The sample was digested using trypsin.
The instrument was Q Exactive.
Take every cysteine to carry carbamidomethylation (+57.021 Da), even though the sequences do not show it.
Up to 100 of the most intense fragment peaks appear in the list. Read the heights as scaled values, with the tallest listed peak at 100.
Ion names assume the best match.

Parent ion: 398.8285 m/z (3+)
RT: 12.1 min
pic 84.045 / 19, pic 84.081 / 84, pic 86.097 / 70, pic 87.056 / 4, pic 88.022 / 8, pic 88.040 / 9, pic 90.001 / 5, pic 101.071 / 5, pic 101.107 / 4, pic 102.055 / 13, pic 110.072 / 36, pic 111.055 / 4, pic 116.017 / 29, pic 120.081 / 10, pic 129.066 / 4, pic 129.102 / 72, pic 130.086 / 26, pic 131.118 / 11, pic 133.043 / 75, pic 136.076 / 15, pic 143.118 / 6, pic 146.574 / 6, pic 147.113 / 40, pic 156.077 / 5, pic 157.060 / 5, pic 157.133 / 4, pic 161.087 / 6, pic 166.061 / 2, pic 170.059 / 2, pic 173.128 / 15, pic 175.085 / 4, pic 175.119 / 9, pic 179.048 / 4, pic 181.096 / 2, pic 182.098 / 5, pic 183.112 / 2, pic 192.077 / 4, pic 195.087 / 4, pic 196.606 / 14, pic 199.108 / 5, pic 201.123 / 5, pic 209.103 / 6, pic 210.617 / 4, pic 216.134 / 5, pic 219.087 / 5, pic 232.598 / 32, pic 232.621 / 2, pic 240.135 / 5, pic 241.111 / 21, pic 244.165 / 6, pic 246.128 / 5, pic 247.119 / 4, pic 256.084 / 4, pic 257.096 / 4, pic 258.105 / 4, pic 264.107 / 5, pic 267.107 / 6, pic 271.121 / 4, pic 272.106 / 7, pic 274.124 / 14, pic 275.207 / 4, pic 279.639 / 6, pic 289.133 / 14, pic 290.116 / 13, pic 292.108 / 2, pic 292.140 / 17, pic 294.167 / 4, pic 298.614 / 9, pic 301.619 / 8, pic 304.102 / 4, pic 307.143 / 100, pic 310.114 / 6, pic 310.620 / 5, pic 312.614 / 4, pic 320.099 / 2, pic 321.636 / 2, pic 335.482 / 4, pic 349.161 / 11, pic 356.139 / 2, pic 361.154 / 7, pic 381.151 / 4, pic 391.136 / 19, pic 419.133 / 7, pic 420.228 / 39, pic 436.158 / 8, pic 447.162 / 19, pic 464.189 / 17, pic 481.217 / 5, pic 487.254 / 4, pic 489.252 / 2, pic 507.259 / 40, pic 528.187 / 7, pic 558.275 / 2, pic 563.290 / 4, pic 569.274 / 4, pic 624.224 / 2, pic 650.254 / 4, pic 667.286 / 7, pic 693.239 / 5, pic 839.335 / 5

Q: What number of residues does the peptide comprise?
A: 10 residues long.

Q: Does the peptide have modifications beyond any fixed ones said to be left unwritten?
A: Yes, record oxidation on M1.

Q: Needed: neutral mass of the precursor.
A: 1193.464 Da [(m/z − 1.00728) × 3].

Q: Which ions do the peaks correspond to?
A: 147.113 = y(1); 307.143 = y(2); 420.228 = y(3); 210.617 = y(3)^2; 507.259 = y(4); 667.286 = y(5); 839.335 = y(7); 356.139 = b(3); 528.187 = b(5); 129.102 = y(1)-18; 130.086 = y(1)-17; 289.133 = y(2)-18; 290.116 = y(2)-17; 489.252 = y(4)-18; 292.140 = b(3)-64; 349.161 = b(4)-64; 464.189 = b(5)-64; 310.114 = internal HGD; 361.154 = internal CSL; 381.151 = internal AHGD; 84.081 = imm K-17; 86.097 = imm L/I; 88.040 = imm D; 101.107 = imm K; 110.072 = imm H; 133.043 = imm C(cam)

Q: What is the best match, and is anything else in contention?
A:
1. M[Oxidation]AHGDCSLCK, probability 99%

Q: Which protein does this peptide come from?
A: PLXNA (MEDL_5048, A0A8S3PZK8), residues 832 to 841; the same sequence is also encoded elsewhere (other genes: 3).

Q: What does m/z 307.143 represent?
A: m/z 307.143 is y(2): the last 2 residues (CK), charge 1+.

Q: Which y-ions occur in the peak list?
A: y1, y2, y3, y4, y5 and y7.

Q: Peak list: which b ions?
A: b3 and b5.